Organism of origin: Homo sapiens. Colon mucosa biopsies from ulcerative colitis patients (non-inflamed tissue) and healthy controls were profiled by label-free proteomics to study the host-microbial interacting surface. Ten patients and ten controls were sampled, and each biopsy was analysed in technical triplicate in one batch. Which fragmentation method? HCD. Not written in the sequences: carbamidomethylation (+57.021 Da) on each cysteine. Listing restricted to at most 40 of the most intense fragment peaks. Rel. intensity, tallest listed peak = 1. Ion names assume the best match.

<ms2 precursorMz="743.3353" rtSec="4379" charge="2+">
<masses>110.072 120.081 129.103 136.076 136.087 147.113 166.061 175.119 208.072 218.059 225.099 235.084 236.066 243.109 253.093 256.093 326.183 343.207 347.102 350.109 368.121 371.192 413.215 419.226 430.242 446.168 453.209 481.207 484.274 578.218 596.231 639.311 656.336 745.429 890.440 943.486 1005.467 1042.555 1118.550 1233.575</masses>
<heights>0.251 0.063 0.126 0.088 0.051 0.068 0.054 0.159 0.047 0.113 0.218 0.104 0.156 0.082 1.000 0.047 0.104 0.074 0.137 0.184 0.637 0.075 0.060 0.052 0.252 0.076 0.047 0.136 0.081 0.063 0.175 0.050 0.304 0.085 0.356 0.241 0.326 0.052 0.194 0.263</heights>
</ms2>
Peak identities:
* 175.119 = y1 +R
* 343.207 = y3 +PA
* 430.242 = y4 +S
* 656.336 = y6 +PE
* 890.440 = y8 +FS
* 1005.467 = y9 +D
* 1118.550 = y10 +L
* 1233.575 = y11 +D
* 253.093 = b2 +DH
* 368.121 = b3 +D
* 481.207 = b4 +L
* 596.231 = b5 +D
* 326.183 = y3-NH3
* 413.215 = y4-NH3
* 639.311 = y6-NH3
* 235.084 = b2-H2O
* 350.109 = b3-H2O
* 578.218 = b5-H2O
* 225.099 = a2
* 453.209 = a4
* 110.072 = immonium H
* 120.081 = immonium F
Best match: DHDLDFSPESPAR
Reliability: 99%
Lower-ranked matches: -
Molecular formula: C63H92N18O24; Theoretical neutral mass: 1484.6532 Da; Precursor error: +1.9 ppm; Share of listed intensity explained: 75%; Bonds covered: 8 of 12; Protein's organism: Homo sapiens; Order not fixed by the main ion series: D1-H2, F6-S7, P8-E9, P11-A12